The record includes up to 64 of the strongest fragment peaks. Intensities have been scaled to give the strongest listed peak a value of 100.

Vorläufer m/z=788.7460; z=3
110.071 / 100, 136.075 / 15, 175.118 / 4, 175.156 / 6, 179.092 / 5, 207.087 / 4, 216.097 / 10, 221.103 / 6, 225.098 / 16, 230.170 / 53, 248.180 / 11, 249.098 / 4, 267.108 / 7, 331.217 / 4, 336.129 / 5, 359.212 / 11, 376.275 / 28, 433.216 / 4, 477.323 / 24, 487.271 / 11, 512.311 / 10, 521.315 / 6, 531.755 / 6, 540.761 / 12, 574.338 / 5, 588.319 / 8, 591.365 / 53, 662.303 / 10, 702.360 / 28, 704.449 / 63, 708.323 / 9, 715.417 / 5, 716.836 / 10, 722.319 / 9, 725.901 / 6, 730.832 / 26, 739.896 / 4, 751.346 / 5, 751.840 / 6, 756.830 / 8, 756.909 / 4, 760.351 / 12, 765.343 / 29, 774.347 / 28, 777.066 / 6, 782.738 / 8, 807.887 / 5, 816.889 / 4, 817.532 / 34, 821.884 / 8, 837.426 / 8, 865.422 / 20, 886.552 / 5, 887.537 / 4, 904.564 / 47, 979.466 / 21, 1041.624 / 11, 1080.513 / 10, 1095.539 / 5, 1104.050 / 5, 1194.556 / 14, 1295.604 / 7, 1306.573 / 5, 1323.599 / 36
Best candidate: [TMT6plex]-EQTNYNTNEHSIINTK[TMT6plex]
Certainty: high, 99%
Modified residues: a TMT 6/10/11-plex tag on the N-terminus and a TMT 6/10/11-plex tag on K16 | Elemental formula: C95[13C]8H164N26[15N]2O35 | Calculated monoisotopic mass: 2363.2123 Da | Precursor mass error: +1.6 ppm | Share of listed intensity explained: 83% | Cleavages seen: 15 of 15 | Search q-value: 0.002 | Protein: Uncharacterized protein (PF3D7_0922800, C0H552) | Precursor neutral mass: 2363.216 Da | Order taken from the database: none
Assignments:
110.071 / 100 <immonium H>, 136.075 / 15 <immonium Y>, 175.118 / 4 <unassigned>, 175.156 / 6 <unassigned>, 179.092 / 5 <unassigned>, 207.087 / 4 <internal-HS-H2O>, 216.097 / 10 <internal-TN>, 221.103 / 6 <unassigned>, 225.098 / 16 <internal-HS>, 230.170 / 53 <cleaved tag>, 248.180 / 11 <unassigned>, 249.098 / 4 <internal-EH-H2O>, 267.108 / 7 <internal-EH>, 331.217 / 4 <a1>, 336.129 / 5 <unassigned>, 359.212 / 11 <b1>, 376.275 / 28 <y1>, 433.216 / 4 <unassigned>, 477.323 / 24 <y2>, 487.271 / 11 <b2>, 512.311 / 10 <y7-H2O^2+>, 521.315 / 6 <y7^2+>, 531.755 / 6 <unassigned>, 540.761 / 12 <unassigned>, 574.338 / 5 <y3-NH3>, 588.319 / 8 <b3>, 591.365 / 53 <y3>, 662.303 / 10 <unassigned>, 702.360 / 28 <b4>, 704.449 / 63 <y4>, 708.323 / 9 <unassigned>, 715.417 / 5 <unassigned>, 716.836 / 10 <unassigned>, 722.319 / 9 <b10-NH3^2+>, 725.901 / 6 <unassigned>, 730.832 / 26 <b10^2+>, 739.896 / 4 <unassigned>, 751.346 / 5 <unassigned>, 751.840 / 6 <unassigned>, 756.830 / 8 <unassigned>, 756.909 / 4 <unassigned>, 760.351 / 12 <unassigned>, 765.343 / 29 <b11-H2O^2+>, 774.347 / 28 <b11^2+>, 777.066 / 6 <unassigned>, 782.738 / 8 <precursor-H2O^3+>, 807.887 / 5 <unassigned>, 816.889 / 4 <unassigned>, 817.532 / 34 <y5>, 821.884 / 8 <b12-H2O^2+>, 837.426 / 8 <a5>, 865.422 / 20 <b5>, 886.552 / 5 <y6-H2O>, 887.537 / 4 <y6-NH3>, 904.564 / 47 <y6>, 979.466 / 21 <b6>, 1041.624 / 11 <y7>, 1080.513 / 10 <b7>, 1095.539 / 5 <unassigned>, 1104.050 / 5 <unassigned>, 1194.556 / 14 <b8>, 1295.604 / 7 <a9>, 1306.573 / 5 <b9-NH3>, 1323.599 / 36 <b9>

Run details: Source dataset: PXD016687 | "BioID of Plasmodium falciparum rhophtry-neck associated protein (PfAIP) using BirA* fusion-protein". In terms of species, the sample is from Plasmodium falciparum. Experimental condition: material: schizont-infected erythrocytes; genotype: PfAIP-2xFKBP-GFP with mCherry-FRB-BirA* ligase; extract: streptavidin enrichment of biotinylated proteins; method: TMT labelling, nanoLC-MS/MS Q Exactive Plus, positive DDA; mixed samples: rapalog-treated and untreated. Protease used: trypsin.